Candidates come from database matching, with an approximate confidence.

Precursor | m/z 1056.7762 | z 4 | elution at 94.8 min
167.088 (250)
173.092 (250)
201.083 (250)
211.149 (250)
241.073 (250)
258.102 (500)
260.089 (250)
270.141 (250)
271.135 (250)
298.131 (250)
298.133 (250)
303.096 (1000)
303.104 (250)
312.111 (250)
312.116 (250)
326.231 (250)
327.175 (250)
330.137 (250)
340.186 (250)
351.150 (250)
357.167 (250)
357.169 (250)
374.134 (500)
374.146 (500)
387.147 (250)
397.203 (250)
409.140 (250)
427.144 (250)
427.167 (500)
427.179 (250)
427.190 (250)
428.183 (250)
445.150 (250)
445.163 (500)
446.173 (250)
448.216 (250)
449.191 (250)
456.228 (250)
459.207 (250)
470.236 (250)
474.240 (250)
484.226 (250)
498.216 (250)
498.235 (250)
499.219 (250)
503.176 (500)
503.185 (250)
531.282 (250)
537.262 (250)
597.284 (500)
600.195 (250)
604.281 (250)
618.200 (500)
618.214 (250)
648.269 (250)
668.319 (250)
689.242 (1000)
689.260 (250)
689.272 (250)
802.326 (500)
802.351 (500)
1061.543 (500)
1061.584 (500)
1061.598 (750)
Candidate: [+42.0106]-MEAEDALIQEVPAEEAVAETAPTNGNTPIEPDLASGNFIK, 60%; or anything else, 40%
Measured neutral mass: 4223.076 Da
Fragment matches: 303.104: b2, 374.134: b3, 474.240: y9-NH3 2+, 503.185: b4, 531.282: y10 2+, 600.195: b5-H2O, 618.214: b5, 689.242: b6, 802.326: b7, 1061.543: y10

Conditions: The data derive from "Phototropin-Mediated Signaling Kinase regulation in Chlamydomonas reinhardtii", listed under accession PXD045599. The sample was obtained from Chlamydomonas reinhardtii. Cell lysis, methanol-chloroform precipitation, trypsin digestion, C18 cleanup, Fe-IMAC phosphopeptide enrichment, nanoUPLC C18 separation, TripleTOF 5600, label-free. Digested with trypsin. Analysis was carried out on TripleTOF 5600.